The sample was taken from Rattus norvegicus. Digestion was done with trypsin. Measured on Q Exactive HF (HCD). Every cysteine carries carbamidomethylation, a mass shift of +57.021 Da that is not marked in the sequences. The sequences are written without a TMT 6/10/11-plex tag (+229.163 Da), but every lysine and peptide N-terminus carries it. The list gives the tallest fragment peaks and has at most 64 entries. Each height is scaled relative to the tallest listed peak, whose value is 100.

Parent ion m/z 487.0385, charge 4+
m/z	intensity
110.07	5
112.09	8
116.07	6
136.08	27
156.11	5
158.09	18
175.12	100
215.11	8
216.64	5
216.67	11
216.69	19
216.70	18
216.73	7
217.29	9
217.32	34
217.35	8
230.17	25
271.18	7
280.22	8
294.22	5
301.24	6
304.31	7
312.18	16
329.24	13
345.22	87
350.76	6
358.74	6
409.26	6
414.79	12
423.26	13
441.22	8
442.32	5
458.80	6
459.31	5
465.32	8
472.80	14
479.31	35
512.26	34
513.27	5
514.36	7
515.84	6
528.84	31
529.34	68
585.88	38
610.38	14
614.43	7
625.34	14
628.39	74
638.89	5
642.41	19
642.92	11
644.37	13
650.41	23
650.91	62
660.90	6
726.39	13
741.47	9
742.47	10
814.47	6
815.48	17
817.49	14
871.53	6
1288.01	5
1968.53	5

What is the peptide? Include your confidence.
  KLQEVYTLAEHR [99%]

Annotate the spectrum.
175.12  y1
479.31  b4++
512.26  y4
528.84  b5++
136.08  immonium Y
230.17  tag ion
158.09  y1-NH3
312.18  y2
817.49  b10++
625.34  y5
610.38  b6++
726.39  y6
414.79  b3++
441.22  y3
112.09  immonium R-NH3
350.76  b2++
660.90  b7++
110.07  immonium H
294.22  b1++